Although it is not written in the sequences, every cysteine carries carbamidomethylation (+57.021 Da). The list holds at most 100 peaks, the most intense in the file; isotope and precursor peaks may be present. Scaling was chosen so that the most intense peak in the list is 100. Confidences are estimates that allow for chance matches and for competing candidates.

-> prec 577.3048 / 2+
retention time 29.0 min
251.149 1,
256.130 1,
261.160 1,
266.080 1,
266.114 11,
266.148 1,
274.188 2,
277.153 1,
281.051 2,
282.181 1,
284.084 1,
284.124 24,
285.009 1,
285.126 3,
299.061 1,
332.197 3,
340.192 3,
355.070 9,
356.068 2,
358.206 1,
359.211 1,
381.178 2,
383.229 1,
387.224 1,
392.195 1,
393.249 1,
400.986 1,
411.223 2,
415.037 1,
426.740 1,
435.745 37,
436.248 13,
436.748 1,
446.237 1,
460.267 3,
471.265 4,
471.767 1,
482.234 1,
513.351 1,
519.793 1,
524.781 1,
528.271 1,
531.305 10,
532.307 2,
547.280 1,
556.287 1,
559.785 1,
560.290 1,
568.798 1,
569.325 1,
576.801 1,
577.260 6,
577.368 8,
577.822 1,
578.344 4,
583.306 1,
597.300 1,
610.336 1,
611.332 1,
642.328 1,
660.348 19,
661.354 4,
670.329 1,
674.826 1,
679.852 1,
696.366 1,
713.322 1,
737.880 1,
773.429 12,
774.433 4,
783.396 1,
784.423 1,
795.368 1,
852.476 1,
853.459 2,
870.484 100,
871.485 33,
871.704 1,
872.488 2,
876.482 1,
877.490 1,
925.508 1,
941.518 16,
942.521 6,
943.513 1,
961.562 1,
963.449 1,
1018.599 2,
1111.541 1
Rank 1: DPAPLEAWVR
Confidence: 99%
Modifications: none
Calculated mass: 1152.5928 Da
Backbone bonds with an ion: 8 of 9
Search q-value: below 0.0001
Organism: Myxococcus xanthus
Measured neutral mass: 1152.595 Da
Interpreted peaks: 256.13 = a3, 266.11 = b3-18, 266.15 = int. PAP, 274.19 = y2, 282.18 = int. APL, 284.12 = b3, 285.13 = b3 isotope, 381.18 = b4, 387.22 = y6(2+), 411.22 = int. APLE, 426.74 = y7-18(2+), 435.75 = y7(2+), 436.25 = y7(2+) isotope, 436.75 = y7(2+) 2nd isotope, 460.27 = y3, 471.27 = y8(2+), 471.77 = y8(2+) isotope, 519.79 = y9(2+), 531.31 = y4, 532.31 = y4 isotope, 597.30 = int. PLEAW, 660.35 = y5, 661.35 = y5 isotope, 773.43 = y6, 774.43 = y6 isotope, 852.48 = y7-18, 853.46 = y7-17, 870.48 = y7, 871.49 = y7 isotope, 872.49 = y7 2nd isotope, 941.52 = y8, 942.52 = y8 isotope

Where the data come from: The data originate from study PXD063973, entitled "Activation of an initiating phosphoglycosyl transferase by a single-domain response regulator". The sample was obtained from Myxococcus xanthus DK 1622. Sample details: strain: DK1622 background; material: cells. Digested with trypsin. The instrument was Orbitrap Exploris 480, and the fragmentation method was HCD.